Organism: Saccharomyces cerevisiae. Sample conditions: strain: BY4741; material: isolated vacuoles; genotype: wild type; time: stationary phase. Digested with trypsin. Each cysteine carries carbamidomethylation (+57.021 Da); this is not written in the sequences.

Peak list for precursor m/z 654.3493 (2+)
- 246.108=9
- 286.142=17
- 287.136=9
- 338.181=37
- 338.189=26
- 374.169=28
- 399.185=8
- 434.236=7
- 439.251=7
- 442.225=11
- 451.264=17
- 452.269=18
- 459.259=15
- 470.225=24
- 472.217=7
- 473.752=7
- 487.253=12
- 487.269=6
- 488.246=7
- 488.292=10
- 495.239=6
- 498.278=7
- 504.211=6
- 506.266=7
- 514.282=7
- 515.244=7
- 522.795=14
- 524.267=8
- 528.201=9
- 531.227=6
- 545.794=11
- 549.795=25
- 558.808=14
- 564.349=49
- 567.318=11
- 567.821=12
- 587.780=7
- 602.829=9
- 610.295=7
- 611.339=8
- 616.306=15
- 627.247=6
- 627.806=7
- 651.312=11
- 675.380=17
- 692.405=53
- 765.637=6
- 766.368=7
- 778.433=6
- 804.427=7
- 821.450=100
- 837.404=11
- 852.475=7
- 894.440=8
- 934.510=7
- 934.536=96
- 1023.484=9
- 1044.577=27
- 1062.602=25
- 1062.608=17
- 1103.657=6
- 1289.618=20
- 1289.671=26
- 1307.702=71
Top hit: SSAQLEQLLYR
Posterior probability: 99%
Modified residues: none
Molecular formula: C57H94N16O19
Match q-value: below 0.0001
Source protein: Nuclear protein STH1/NPS1 (STH1, P32597)
Organism: Saccharomyces cerevisiae
Measured neutral mass: 1306.684 Da
Order not shown by the fragments: Y10-R11
Fragment annotation:
* 246.11 = b3
* 287.14 = internal SAQ
* 338.18 = y2
* 338.19 = y5-NH3(2+)
* 374.17 = b4
* 434.24 = y3-NH3
* 451.26 = y3
* 459.26 = y7-NH3(2+)
* 470.23 = b5-NH3
* 487.25 = b5
* 522.80 = y8-H2O(2+)
* 558.81 = y9-NH3(2+)
* 564.35 = y4
* 567.32 = y9(2+)
* 567.82 = y9(2+) iso1
* 675.38 = y5-NH3
* 692.41 = y5
* 804.43 = y6-NH3
* 821.45 = y6
* 934.54 = y7
* 1044.58 = y8-H2O
* 1062.60 = y8